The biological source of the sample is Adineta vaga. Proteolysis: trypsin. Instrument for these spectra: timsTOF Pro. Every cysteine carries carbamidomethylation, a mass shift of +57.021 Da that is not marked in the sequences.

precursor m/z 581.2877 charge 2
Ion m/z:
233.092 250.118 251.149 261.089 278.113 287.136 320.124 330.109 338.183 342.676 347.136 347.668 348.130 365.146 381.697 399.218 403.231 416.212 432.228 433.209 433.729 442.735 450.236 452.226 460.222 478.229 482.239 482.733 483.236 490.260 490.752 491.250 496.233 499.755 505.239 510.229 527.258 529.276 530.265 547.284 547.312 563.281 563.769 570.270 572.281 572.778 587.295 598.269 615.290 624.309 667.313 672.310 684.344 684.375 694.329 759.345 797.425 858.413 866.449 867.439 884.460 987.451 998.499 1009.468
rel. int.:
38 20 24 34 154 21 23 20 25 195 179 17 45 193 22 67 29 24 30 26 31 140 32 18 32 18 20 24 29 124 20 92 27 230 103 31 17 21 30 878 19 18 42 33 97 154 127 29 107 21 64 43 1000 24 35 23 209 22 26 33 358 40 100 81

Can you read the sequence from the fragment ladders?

The precursor at m/z 581.2877, charge 2+, has a neutral mass of 1160.561 Da.

The y series is read from the C-terminus and starts from water plus a proton (19.018):
y 403.231: +384.213 = a gap (residues unknown)
y 490.260: +87.029 = S
y 547.284: +57.024 = G
y 684.344: +137.060 = H
y 797.425: +113.081 = L/I
y 884.460: +87.035 = S
y 998.499: +114.039 = N
Between the last y ion and the whole peptide (MH+): 163.07 = Y

b series read N-terminus first; origin at a proton (1.007):
b2 278.113: +277.106 = a gap, perhaps N + Y
b3 365.146: +87.033 = S
b4 478.229: +113.083 = L/I
b5 615.290: +137.061 = H
b6 672.310: +57.020 = G
b7 759.345: +87.035 = S
b8 858.413: +99.068 = V
b9 987.451: +129.038 = E
What is left from the last b ion to MH+ less water: 156.11 = R

The match is the peptide YNSLHGSVER. Its calculated mass is 1160.557 Da. Caveat: nothing in these steps tells L from I.

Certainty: 99%
Interpreted peaks: 250.118: a2, 251.149: internal-LH, 261.089: b2-NH3, 278.113: b2, 287.136: y2-NH3, 338.183: internal-SLH, 342.676: y6^2+, 347.136: b3-H2O, 365.146: b3, 399.218: y7^2+, 403.231: y3, 433.729: y8-H2O^2+, 442.735: y8^2+, 450.236: a4, 452.226: internal-NSLH, 460.222: b4-H2O, 478.229: b4, 490.260: y4, 490.752: y9-H2O^2+, 499.755: y9^2+, 529.276: y5-H2O, 530.265: y5-NH3, 547.284: y5, 572.281: precursor-H2O^2+, 572.778: precursor-NH3^2+, 587.295: a5, 598.269: b5-NH3, 615.290: b5, 667.313: y6-NH3, 672.310: b6, 684.344: y6, 759.345: b7, 797.425: y7, 858.413: b8, 866.449: y8-H2O, 867.439: y8-NH3, 884.460: y8, 987.451: b9, 998.499: y9